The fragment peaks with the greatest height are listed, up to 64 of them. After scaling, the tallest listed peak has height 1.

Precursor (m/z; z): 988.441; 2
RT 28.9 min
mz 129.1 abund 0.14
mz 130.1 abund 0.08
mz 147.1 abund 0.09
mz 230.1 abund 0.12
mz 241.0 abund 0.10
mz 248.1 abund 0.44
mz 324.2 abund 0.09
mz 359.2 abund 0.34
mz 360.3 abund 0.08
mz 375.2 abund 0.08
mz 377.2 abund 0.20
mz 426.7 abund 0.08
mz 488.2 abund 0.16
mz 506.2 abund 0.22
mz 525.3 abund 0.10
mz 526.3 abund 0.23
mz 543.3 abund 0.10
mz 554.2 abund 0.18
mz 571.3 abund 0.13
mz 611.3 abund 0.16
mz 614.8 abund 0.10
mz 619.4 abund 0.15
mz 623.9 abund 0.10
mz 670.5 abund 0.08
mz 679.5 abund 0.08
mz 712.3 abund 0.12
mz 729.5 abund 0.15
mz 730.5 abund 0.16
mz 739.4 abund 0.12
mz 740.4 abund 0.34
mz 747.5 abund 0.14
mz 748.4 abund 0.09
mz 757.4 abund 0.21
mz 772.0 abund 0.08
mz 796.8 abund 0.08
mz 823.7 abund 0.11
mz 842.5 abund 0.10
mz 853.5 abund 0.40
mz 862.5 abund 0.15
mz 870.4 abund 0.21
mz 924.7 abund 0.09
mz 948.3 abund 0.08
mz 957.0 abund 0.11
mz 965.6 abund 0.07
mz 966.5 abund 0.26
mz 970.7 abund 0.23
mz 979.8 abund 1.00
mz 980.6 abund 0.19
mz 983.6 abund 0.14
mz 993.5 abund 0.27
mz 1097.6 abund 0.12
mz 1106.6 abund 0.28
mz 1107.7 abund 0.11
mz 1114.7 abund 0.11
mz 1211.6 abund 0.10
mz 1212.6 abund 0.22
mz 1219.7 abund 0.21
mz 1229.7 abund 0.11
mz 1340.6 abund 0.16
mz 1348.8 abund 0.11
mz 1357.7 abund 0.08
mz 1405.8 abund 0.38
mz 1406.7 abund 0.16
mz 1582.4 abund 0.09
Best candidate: QSDCHGEIIMDQLEETK
Conf.: 0.99
Monoisotopic mass: 1974.8663 Da; Share of listed intensity explained: 74%; Source protein: CD59A glycoprotein (Cd59a, O55186); Protein positions: 66-82
Explained peaks: y1-18 (129.1), y1 (147.1), y2-18 (230.1), y2 (248.1), y3-18 (359.2), y3-18+i (360.3), y3 (377.2), y4-18 or y8-18^2 (488.2), y4 (506.2), a5 (543.3), b5-17 (554.2), b5 (571.3), b6-17 (611.3), y5 (619.4), b12^2 (679.5), y6-17 (730.5), b7-18 (739.4), b7-17 (740.4), y6 (747.5), y6+i (748.4), b7 (757.4), y13^2 (772.0), y14^2 (823.7), y7 (862.5), b8 (870.4), y16^2 (924.7), b9-18 (965.6), b9-17 (966.5), precursor-18^2 (979.8), b9 (983.6), y8 (993.5), b10-17 (1097.6), y9 (1106.6), y9+i (1107.7), b11-18 (1211.6), b11-17 (1212.6), y10 (1219.7), b12-17 (1340.6), y11 (1348.8), b12 (1357.7), y12 (1405.8), y12+i (1406.7)

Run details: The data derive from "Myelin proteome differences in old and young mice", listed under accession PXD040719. Taxon: Mus musculus. Recorded for this sample: strain: C57BL/6J; material: sciatic nerve myelin fraction (pooled nerves); extract: myelin isolated by sucrose gradient ultracentrifugation. Peptides were generated by digestion with trypsin. These are HCD spectra acquired on Orbitrap Fusion Lumos. Low-resolution MS/MS; allow 0.5 m/z on fragment masses.